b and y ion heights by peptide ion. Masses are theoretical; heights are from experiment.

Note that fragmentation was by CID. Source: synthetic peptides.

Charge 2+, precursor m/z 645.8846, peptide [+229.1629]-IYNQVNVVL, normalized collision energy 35
231.170 30 y2
847.488 20 b5
948.515 10 y8
961.530 20 b6
1060.599 100 b7

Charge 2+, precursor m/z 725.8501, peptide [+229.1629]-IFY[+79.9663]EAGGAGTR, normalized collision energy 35
231.127 3 y5^2
259.638 2 y6^2
276.167 5 y2
333.188 12 y3
343.254 54 b1
404.225 14 y4
461.247 25 y5
490.323 22 b2
518.268 31 y6
554.727 5 y10^2
589.305 66 y7
718.348 18 y8
733.352 9 b3
862.395 61 b4
933.432 36 b5
961.378 23 y9
990.453 37 b6
1047.475 27 b7
1108.446 100 y10
1118.512 43 b8
1175.534 14 b9
1276.581 14 b10

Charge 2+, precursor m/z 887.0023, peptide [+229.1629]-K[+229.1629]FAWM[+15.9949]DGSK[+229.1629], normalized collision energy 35
376.276 11 y1
463.308 3 y2
520.329 100 y3
587.428 20 b1
627.341 8 b6^2
635.356 7 y4
699.368 3 b8^2
734.497 9 b2
782.392 3 y5
805.534 12 b3
968.471 5 y6
991.613 11 b4
1039.508 4 y7
1138.648 2 b5
1186.576 10 y8
1253.675 56 b6
1397.729 3 b8

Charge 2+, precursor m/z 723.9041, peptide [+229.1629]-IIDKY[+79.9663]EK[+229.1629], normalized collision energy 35
343.254 23 b1
376.276 100 y1
456.338 11 b2
471.749 6 b5^2
496.239 1 y5^2
505.318 11 y2
552.781 4 y6^2
571.365 63 b3
699.460 18 b4
748.348 3 y3
876.443 17 y4
942.490 22 b5
991.470 19 y5
1071.532 46 b6
1104.554 20 y6